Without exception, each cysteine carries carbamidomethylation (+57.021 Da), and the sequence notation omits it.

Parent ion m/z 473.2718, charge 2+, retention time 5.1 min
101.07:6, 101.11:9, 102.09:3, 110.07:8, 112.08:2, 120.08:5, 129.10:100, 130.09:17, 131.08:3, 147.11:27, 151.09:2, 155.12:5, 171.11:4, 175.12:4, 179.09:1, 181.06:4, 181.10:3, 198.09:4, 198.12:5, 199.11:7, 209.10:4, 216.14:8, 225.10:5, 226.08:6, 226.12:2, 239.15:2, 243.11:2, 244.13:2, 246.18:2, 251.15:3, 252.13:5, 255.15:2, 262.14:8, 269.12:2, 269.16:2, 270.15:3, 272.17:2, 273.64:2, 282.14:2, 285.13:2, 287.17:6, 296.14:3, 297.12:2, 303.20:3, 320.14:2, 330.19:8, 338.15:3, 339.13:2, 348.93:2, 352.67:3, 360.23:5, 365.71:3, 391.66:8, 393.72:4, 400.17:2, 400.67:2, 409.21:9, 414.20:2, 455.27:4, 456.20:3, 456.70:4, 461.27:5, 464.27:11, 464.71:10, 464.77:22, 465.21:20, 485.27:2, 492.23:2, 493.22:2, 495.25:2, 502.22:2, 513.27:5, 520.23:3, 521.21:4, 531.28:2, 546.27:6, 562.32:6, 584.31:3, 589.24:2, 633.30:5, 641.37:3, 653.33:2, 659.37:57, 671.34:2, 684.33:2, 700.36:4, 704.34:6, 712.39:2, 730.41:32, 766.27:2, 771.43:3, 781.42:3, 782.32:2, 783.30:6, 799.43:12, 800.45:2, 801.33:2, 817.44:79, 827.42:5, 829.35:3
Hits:
* KSAPTTGGVK (secure)
PTMs: none | Chemical formula: C40H72N12O14 | Calculated mass: 944.5291 Da | Precursor mass error: -0.1 ppm | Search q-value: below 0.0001 | From protein: Histone H3 (AXG93_2528s1670, A0A176WQA4) | Location: 28-37 | Species: Marchantia polymorpha | Precursor neutral mass: 944.529 Da | Stretches of unproven order: none
Marked peaks:
101.11 → a1
129.10 → y1-H2O
130.09 → y1-NH3
147.11 → y1
198.12 → b2-H2O
199.11 → b2-NH3
216.14 → b2
246.18 → y2
269.16 → b3-H2O
270.15 → b3-NH3
287.17 → b3
303.20 → y3
330.19 → y7++
360.23 → y4
365.71 → y8++
414.20 → int(PTTGG)
461.27 → y5
464.27 → precursor-H2O++
485.27 → b5
513.27 → int(PTTGGV)
562.32 → y6
641.37 → y7-H2O
659.37 → y7
700.36 → b8
712.39 → y8-H2O
730.41 → y8
771.43 → a9
781.42 → b9-H2O
799.43 → b9
817.44 → y9
Looks chimeric with: QNASHFDK (2+, m/z 473.72): b2 243.11, y2 262.14, y3 409.21, y4 546.27, y5 633.30, y6 704.34

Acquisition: The sample under study is from Marchantia polymorpha. Sample details: run type: fraction series; material: thallus with rhizoids; pooled conditions: Tak-1, Tak-2, Mpfer-1, Mpmri-1; extract: strong cation exchange fractionation; fraction: SCX fraction 8. enzyme=trypsin. Fragmentation: HCD; instrument: Q Exactive Plus.